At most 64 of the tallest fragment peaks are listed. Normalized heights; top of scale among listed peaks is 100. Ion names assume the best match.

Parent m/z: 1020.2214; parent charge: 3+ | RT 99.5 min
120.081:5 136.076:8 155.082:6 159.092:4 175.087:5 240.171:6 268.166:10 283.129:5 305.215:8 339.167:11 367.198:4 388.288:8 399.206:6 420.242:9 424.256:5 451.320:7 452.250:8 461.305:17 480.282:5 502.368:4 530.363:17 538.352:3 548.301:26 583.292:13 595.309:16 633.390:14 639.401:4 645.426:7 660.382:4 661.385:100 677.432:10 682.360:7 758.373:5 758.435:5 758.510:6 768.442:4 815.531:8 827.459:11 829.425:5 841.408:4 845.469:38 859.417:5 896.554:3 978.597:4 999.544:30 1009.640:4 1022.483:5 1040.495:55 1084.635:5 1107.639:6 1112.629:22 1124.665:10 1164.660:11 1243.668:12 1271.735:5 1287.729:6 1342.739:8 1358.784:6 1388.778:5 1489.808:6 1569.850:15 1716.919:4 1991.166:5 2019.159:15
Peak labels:
120.081 → Imm-F
136.076 → Imm-Y
155.082 → PG internal
268.166 → PGL internal
283.129 → y2
305.215 → tag ion
339.167 → PSPG internal
367.198 → PPTA internal
399.206 → PGLM internal
420.242 → b1
452.250 → PSPGL internal
480.282 → PPTAL internal
502.368 → PK[TMTpro]-CO internal
530.363 → PK[TMTpro] internal
548.301 → b2
583.292 → PSPGLM internal
595.309 → PPTALD internal
633.390 → a3
661.385 → b3
677.432 → FPK[TMTpro] internal
758.435 → b4
827.459 → b5-H2O
845.469 → b5
896.554 → PK[TMTpro]PPTA internal
999.544 → b7
1022.483 → y9-H2O
1040.495 → y9
1084.635 → a8
1112.629 → b8
1243.668 → b9
1342.739 → b10
1388.778 → b20++
1489.808 → b11
1569.850 → y11
1716.919 → y12
1991.166 → a13
2019.159 → b13
Matches:
#1 [TMTpro]-DQIPSPGLMVFPK[TMTpro]PPTALDYTY (0.99)
Modified residues: a TMTpro tag on the N-terminus and a TMTpro tag on K13 | Monoisotopic mass: 3057.6382 Da | Precursor neutral mass: 3057.642 Da | Specificity: one end was not made by the enzyme

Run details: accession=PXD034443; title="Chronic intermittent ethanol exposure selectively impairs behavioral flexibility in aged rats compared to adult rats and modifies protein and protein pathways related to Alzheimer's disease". The sample was prepared from Rattus norvegicus. The sample: material: hippocampus; time: aged (70 weeks old at start); tmt mix: ethanol gavage and water gavage rats; fraction: 12. The protease used was trypsin. Mass spectrometer used: Q Exactive HF.